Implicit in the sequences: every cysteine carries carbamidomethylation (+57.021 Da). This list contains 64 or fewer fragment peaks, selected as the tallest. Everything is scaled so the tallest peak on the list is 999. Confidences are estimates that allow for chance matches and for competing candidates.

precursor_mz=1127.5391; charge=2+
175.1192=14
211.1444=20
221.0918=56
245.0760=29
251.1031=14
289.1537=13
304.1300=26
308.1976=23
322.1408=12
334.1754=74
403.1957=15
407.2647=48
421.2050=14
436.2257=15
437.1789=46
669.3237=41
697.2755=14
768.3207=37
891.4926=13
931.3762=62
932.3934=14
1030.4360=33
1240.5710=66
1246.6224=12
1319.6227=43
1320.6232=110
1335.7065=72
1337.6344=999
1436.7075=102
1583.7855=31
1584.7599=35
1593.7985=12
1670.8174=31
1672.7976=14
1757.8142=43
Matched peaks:
175.1192 y1
211.1444 int. PL
221.0918 b2
251.1031 int. YS
304.1300 int. SSF-H2O
308.1976 int. PPL
322.1408 int. SSF
334.1754 b3
407.2647 int. VPPL
421.2050 int. GLYS
669.3237 y12++
697.2755 y6
768.3207 y7
931.3762 y8
1030.4360 y9
1240.5710 y11
1319.6227 y12-H2O
1320.6232 y12-NH3
1337.6344 y12
1436.7075 y13
1583.7855 y14
1670.8174 y15
1757.8142 y16
Best match: YGLYSSFVPPLVYACMGSSR, probability 0.99
Elemental formula: C103H152N24O29S2 | Monoisotopic mass: 2253.0598 Da | Share of listed intensity explained: 87% | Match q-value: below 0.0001 | Measured neutral mass: 2253.064 Da | Order not shown by the fragments: Y1-G2, P10-L11, C15-S19

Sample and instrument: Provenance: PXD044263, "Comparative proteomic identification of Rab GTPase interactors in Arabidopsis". The sample material stems from Arabidopsis thaliana. The proteins were cleaved with trypsin. The mass spectrometer was Q Exactive.